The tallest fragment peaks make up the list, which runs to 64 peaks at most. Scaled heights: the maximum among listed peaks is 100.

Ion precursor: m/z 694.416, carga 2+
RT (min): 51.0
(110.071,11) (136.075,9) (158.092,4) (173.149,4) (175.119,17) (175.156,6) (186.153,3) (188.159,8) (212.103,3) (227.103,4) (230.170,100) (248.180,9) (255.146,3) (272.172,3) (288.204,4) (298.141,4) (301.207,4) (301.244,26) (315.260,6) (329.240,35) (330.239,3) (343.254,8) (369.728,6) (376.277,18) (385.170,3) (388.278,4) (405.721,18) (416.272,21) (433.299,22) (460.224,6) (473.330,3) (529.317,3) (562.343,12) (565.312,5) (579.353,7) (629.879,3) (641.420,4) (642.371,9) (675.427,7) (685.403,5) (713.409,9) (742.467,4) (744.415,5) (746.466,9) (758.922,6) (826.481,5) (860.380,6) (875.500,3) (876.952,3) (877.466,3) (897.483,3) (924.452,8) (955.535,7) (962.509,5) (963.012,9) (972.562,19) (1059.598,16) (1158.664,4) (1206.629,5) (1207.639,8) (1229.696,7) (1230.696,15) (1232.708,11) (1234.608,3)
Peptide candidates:
1. (tmt)-VSPEALEGK(tmt), 0.99
Calculated monoisotopic mass: 1386.8124 Da
Backbone bonds with an ion: 8 of 8
Measured neutral mass: 1386.817 Da
Assigned peaks:
(110.071,11)[?] (136.075,9)[?] (158.092,4)[?] (173.149,4)[?] (175.119,17)[?] (175.156,6)[?] (186.153,3)[?] (188.159,8)[?] (212.103,3)[?] (227.103,4)[?] (230.170,100)[tag ion] (248.180,9)[?] (255.146,3)[?] (272.172,3)[?] (288.204,4)[?] (298.141,4)[internal PEA] (301.207,4)[?] (301.244,26)[a1] (315.260,6)[?] (329.240,35)[b1] (330.239,3)[?] (343.254,8)[?] (369.728,6)[?] (376.277,18)[y1] (385.170,3)[?] (388.278,4)[a2] (405.721,18)[?] (416.272,21)[b2] (433.299,22)[y2] (460.224,6)[?] (473.330,3)[?] (529.317,3)[?] (562.343,12)[y3] (565.312,5)[?] (579.353,7)[?] (629.879,3)[?] (641.420,4)[?] (642.371,9)[b4] (675.427,7)[y4] (685.403,5)[?] (713.409,9)[b5] (742.467,4)[?] (744.415,5)[?] (746.466,9)[y5] (758.922,6)[?] (826.481,5)[?] (860.380,6)[?] (875.500,3)[y6] (876.952,3)[?] (877.466,3)[?] (897.483,3)[?] (924.452,8)[?] (955.535,7)[b7] (962.509,5)[?] (963.012,9)[?] (972.562,19)[y7] (1059.598,16)[y8] (1158.664,4)[?] (1206.629,5)[?] (1207.639,8)[?] (1229.696,7)[?] (1230.696,15)[?] (1232.708,11)[?] (1234.608,3)[?]

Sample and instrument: Species in the dataset: Homo sapiens and Mus musculus. Recorded for this sample: method: TMT isobaric labelling, high pH reversed-phase fractionation, nanoLC-MS/MS DDA; fraction: fraction 11. The digesting enzyme was trypsin. Fragmentation method: HCD.